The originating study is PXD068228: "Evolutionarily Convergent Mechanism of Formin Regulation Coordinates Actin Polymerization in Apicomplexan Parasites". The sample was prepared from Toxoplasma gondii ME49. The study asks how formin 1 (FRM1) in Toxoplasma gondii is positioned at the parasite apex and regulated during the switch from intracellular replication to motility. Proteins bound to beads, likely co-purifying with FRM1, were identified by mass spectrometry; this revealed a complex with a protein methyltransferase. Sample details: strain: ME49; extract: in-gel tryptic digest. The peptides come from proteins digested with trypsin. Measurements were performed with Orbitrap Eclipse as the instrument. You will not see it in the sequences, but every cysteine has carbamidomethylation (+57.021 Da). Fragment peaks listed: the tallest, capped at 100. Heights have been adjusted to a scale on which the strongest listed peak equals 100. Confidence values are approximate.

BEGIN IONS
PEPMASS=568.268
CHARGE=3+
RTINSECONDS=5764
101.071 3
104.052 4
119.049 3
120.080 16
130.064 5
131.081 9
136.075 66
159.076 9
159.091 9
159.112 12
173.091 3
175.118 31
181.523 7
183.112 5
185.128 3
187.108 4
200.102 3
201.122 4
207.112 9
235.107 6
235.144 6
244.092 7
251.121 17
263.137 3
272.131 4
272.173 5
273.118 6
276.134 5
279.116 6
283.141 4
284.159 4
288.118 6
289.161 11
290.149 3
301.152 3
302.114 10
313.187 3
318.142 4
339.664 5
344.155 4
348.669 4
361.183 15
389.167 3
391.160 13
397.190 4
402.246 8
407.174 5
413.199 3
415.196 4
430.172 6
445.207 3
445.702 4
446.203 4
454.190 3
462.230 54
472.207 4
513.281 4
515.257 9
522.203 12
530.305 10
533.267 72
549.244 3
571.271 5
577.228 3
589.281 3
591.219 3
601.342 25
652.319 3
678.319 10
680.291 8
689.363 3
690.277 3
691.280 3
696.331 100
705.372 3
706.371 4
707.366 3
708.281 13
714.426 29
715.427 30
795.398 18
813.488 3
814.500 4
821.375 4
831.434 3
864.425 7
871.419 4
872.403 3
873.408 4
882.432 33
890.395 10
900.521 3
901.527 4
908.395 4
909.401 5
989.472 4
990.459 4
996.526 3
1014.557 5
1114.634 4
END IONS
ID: MFQDWLSVYATADR
Assignment confidence: near certain, 99%
Molecular formula: C77H111N19O23S
Calculated mass: 1701.7821 Da
Intensity explained: 66%
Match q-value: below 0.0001
Stretches of unproven order: M1-F2
Annotated peaks: immonium Q at 101.071, immonium M at 104.052, immonium F at 120.080, immonium Y at 136.075, immonium W at 159.091, SV-28 internal at 159.112, AT internal at 173.091, y1 at 175.118, LS-18 internal at 183.112, SV internal at 187.108, LS internal at 201.122, YA-28 internal at 207.112, YA internal at 235.107, VY-28 internal at 235.144, QD internal at 244.092, a2 at 251.121, VY internal at 263.137, y2-17 at 273.118, FQ internal at 276.134, b2 at 279.116, y2 at 290.149, DW internal at 302.114, y6-18(2+) at 339.664, y3-17 at 344.155, y6(2+) at 348.669, y3 at 361.183, b3-18 at 389.167, FQD internal at 391.160, b3 at 407.174, DWL internal at 415.196, QDW internal at 430.172, y4-17 at 445.207, y4 at 462.230, y5-18 at 515.257, b4 at 522.203, y5 at 533.267, y6-18 at 678.319, y6 at 696.331, b5 at 708.281, y7 at 795.398, y8-18 at 864.425, y8 at 882.432, b7 at 908.395
Probably mixed in: SAETTVVNSVLAQLGGR [z=3] - b2 at 159.076, b3 at 288.118, y3 at 289.161, y4 at 402.246, y5 at 530.305, b6 at 589.281, y6 at 601.342, y7 at 714.426, y8 at 813.488, y9 at 900.521